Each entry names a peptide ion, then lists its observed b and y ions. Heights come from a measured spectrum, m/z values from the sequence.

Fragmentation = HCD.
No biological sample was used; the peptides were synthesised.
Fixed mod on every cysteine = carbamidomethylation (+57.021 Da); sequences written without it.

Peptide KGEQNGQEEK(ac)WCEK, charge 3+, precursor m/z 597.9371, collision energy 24
622.2654/100.0 <y4>, 792.3709/56.0 <y5>, 436.1860/47.0 <y3>, 921.4135/44.0 <y6>
1050.4561/40.0 <y7>, 742.3478/38.0 <b7>, 871.3904/23.0 <b8>, 1000.4330/22.0 <b9>
396.6891/18.0 <y5^2+>, 614.2892/18.0 <b6>, 307.6483/17.0 <b6^2+>, 585.7729/14.0 <b10^2+>
557.2678/13.0 <b5>, 147.1128/12.0 <y1>, 1170.5386/12.0 <b10>, 276.1554/11.0 <y2>
443.2249/11.0 <b4>, 371.6776/9.0 <b7^2+>, 461.2104/9.0 <y6^2+>, 311.6363/8.0 <y4^2+>
525.7317/7.0 <y7^2+>, 678.8126/7.0 <b11^2+>, 315.1663/6.0 <b3>, 823.3492/5.0 <b13^2+>
279.1375/4.0 <b5^2+>, 500.7202/4.0 <b9^2+>, 589.7610/4.0 <y8^2+>, 758.8279/4.0 <b12^2+>
618.2717/3.0 <y9^2+>, 186.1237/2.0 <b2>, 675.2932/1.0 <y10^2+>, 1178.5146/1.0 <y8>
1356.6179/1.0 <b11>

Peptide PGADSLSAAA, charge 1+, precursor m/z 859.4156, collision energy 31
341.1456/100.0 <b4>, 428.1776/30.0 <b5>, 541.2617/22.0 <b6>, 628.2937/20.0 <b7>
770.3679/19.0 <b9>, 226.1186/17.0 <b3>, 699.3308/17.0 <b8>, 155.0815/10.0 <b2>
519.2773/4.0 <y6>

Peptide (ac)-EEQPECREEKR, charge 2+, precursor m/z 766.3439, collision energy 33
303.2139/100.0 <y2>, 175.1190/97.0 <y1>, 616.2960/56.0 <y9^2+>, 680.8173/50.0 <y10^2+>
439.2191/41.0 <y6^2+>, 1357.5688/33.0 <b10>, 1229.4739/29.0 <b9>, 552.2667/22.0 <y8^2+>
301.1030/15.0 <b2>, 432.2565/13.0 <y3>, 561.2991/8.0 <y4>, 1100.4313/7.0 <b8>
429.1616/4.0 <b3>, 526.2144/4.0 <b4>, 655.2570/4.0 <b5>, 971.3887/4.0 <b7>
1103.5262/4.0 <y8>, 359.2037/2.0 <y5^2+>, 717.4002/1.0 <y5>, 877.4308/1.0 <y6>

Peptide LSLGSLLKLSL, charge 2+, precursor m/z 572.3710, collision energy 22
830.5346/100.0 <y8>, 219.1339/45.0 <y2>, 201.1234/44.0 <b2>, 925.6081/41.0 <b9>
472.3130/40.0 <y9^2+>, 506.8237/39.0 <b10^2+>, 943.6187/38.0 <y9>, 573.3970/37.0 <y5>
773.5131/28.0 <y7>, 460.3130/25.0 <y4>, 812.5240/25.0 <b8>, 1030.6506/25.0 <y10>
686.4811/24.0 <y6>, 1012.6401/20.0 <b10>, 132.1019/17.0 <y1>, 371.2289/15.0 <b4>
463.3077/15.0 <b9^2+>, 515.8290/14.0 <y10^2+>, 571.3450/13.0 <b6>, 684.4291/13.0 <b7>
332.2180/10.0 <y3>, 458.2609/9.0 <b5>, 314.2074/7.0 <b3>, 387.2602/2.0 <y7^2+>
406.7657/2.0 <b8^2+>

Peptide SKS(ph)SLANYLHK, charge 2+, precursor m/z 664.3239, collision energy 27
216.1343/100.0 <b2>, 745.3992/57.0 <y6>, 1112.5135/47.0 <y9>, 147.1128/46.0 <y1>
284.1717/41.0 <y2>, 945.5153/41.0 <y8>, 674.3621/24.0 <y5>, 591.2712/20.0 <b10^2+>
583.2487/19.0 <b5>, 858.4832/16.0 <y7>, 1044.4762/16.0 <b9>, 556.7604/14.0 <y9^2+>
397.2558/13.0 <y3>, 1181.5350/13.0 <b10>, 560.3191/11.0 <y4>, 620.8079/7.0 <y10^2+>
383.1326/6.0 <b3>, 654.2858/6.0 <b6>

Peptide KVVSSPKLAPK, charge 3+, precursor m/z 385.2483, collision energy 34
244.1656/100.0 <y2>, 827.4985/54.0 <y8>, 147.1128/40.0 <y1>, 653.4344/36.0 <y6>
315.2027/28.0 <y3>, 428.2867/22.0 <y4>, 463.7871/18.0 <y9^2+>, 740.4665/18.0 <y7>
501.3031/16.0 <b5>, 327.2209/14.0 <y6^2+>, 370.7369/12.0 <y7^2+>, 414.2529/12.0 <y8^2+>
556.3817/12.0 <y5>, 455.7896/10.0 <b9^2+>, 598.3559/10.0 <b6>, 228.1707/8.0 <b2>
726.4509/8.0 <b7>, 926.5670/6.0 <y9>, 910.5720/2.0 <b9>

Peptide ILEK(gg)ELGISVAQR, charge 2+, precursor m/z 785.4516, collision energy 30
730.4206/100.0 <y7>, 972.5472/71.0 <y9>, 843.5047/68.0 <y8>, 560.3151/62.0 <y5>
374.2146/24.0 <y3>, 227.1754/22.0 <b2>, 728.9095/21.0 <y12^2+>, 673.3992/20.0 <y6>
1214.6852/20.0 <y10>, 607.8462/18.0 <y10^2+>, 727.3985/16.0 <b5>, 1343.7278/16.0 <y11>
672.3675/15.0 <y11^2+>, 840.4825/14.0 <b6>, 175.1190/11.0 <y1>, 473.2831/10.0 <y4>
598.3559/10.0 <b4>, 303.1775/8.0 <y2>, 897.5040/6.0 <b7>, 1010.5881/6.0 <b8>
356.2180/5.0 <b3>, 1097.6201/2.0 <b9>, 1196.6885/2.0 <b10>, 598.8479/1.0 <b10^2+>
1456.8118/1.0 <y12>

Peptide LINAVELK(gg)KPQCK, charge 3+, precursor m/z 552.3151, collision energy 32
714.8850/100.0 <y11^2+>, 532.2548/39.0 <y4>, 657.8635/25.0 <y10^2+>, 622.3450/24.0 <y9^2+>
771.4271/18.0 <y12^2+>, 1144.6143/18.0 <y8>, 227.1754/16.0 <b2>, 902.4877/16.0 <y6>
1015.5717/13.0 <y7>, 307.1435/11.0 <y2>, 508.2895/11.0 <y7^2+>, 572.8108/9.0 <y8^2+>
147.1128/7.0 <y1>, 1243.6827/5.0 <y9>, 341.2183/4.0 <b3>, 451.7475/4.0 <y6^2+>
660.3497/4.0 <y5>, 435.2020/3.0 <y3>, 412.2554/2.0 <b4>

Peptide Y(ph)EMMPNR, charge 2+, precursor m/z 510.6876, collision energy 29
386.2146/100.0 <y3>, 373.0795/71.0 <b2>, 648.2956/54.0 <y5>, 517.2551/40.0 <y4>
504.1200/18.0 <b3>, 175.1190/10.0 <y1>, 777.3382/8.0 <y6>, 289.1619/4.0 <y2>